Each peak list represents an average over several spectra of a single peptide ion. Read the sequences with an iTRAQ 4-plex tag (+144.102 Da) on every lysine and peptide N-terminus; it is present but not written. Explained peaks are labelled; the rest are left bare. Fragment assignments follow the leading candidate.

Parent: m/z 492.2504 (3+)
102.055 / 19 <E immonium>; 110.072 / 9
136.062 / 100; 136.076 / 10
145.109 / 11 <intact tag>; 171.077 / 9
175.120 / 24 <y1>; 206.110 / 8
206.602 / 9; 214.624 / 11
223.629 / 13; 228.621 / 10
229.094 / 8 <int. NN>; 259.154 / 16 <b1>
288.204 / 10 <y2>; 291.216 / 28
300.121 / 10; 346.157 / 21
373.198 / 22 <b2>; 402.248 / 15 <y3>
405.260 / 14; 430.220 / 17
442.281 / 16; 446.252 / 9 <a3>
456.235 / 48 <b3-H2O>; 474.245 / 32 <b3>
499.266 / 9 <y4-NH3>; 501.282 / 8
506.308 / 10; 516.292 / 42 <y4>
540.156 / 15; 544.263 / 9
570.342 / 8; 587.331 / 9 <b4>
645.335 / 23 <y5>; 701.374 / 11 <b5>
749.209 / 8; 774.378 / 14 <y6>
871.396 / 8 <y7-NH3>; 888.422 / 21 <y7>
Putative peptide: NNTLNEENNLR [0.99]
Calculated mass: 1473.7294 Da | Explained intensity: 51% | Order not shown by the fragments: none

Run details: The sample was obtained from Plasmodium falciparum. Dissociation method: HCD.